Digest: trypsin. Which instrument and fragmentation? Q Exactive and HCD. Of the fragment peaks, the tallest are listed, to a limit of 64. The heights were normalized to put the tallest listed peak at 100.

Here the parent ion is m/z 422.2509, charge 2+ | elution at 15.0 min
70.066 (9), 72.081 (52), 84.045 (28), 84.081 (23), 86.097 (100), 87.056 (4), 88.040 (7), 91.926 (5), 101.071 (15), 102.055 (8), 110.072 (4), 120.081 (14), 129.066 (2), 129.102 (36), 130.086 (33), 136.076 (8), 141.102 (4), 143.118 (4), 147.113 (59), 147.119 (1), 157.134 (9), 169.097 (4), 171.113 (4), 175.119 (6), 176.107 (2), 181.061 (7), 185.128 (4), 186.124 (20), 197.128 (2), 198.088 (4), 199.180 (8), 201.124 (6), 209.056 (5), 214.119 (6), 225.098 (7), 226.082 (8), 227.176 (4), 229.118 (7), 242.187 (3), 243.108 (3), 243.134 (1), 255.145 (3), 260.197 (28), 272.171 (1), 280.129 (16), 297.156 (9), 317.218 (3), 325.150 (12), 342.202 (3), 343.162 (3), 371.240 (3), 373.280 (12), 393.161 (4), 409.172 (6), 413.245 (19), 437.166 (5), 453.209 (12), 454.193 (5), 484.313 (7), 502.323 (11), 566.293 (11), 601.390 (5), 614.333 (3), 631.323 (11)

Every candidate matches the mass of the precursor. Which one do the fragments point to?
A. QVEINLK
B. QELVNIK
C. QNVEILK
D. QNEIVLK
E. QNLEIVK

C
The number of matched b and y ions is 2 for A, 2 for B, 6 for C, 4 for D and 3 for E.

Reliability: 0.99
Marked peaks:
Imm-V 72.081
Imm-E-H2O 84.045
Imm-K-NH3 84.081
Imm-L/I 86.097
Imm-N 87.056
a(1) 101.071
Imm-E 102.055
y(1)-H2O 129.102
y(1)-NH3 130.086
y(1) 147.113
int. NV-CO 186.124
int. IL-CO 199.180
int. VE-CO 201.124
int. NV 214.119
b(2)-H2O 225.098
b(2)-NH3 226.082
int. IL 227.176
int. VE 229.118
y(2)-H2O 242.187
b(2) 243.108
int. EI 243.134
y(2) 260.197
b(3)-NH3 325.150
int. VEI 342.202
int. NVE 343.162
y(3) 373.280
precursor-H2O^2+ 413.245
b(4)-H2O 453.209
b(4)-NH3 454.193
y(4)-H2O 484.313
y(4) 502.323
b(5)-H2O 566.293
y(5) 601.390